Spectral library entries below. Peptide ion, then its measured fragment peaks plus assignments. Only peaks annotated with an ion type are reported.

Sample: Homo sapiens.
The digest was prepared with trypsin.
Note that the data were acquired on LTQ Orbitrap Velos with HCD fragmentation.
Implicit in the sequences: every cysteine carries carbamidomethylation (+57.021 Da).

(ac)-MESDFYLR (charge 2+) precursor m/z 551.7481
102.055;6870 imm E
104.053;6885 imm M
120.081;6113 imm F
136.075;1191 imm Y
146.063;10000 a1+
158.092;511 y1-NH3+
174.058;5630 b1+
175.118;5537 y1+
271.175;715 y2-NH3+
277.153;396 internal YL
283.143;384 internal FY-CO
288.202;3411 y2+
303.100;1130 b2+
311.138;431 internal FY
314.097;809 internal ESD-H2O
332.108;293 internal ESD
350.133;577 internal SDF
434.236;564 y3-NH3+
451.265;4443 y3+
598.332;6558 y4+
713.359;2461 y5+
782.374;425 y6-H2O+
800.390;6699 y6+
911.422;1851 y7-H2O+
929.432;5293 y7+
Probability correct: 99%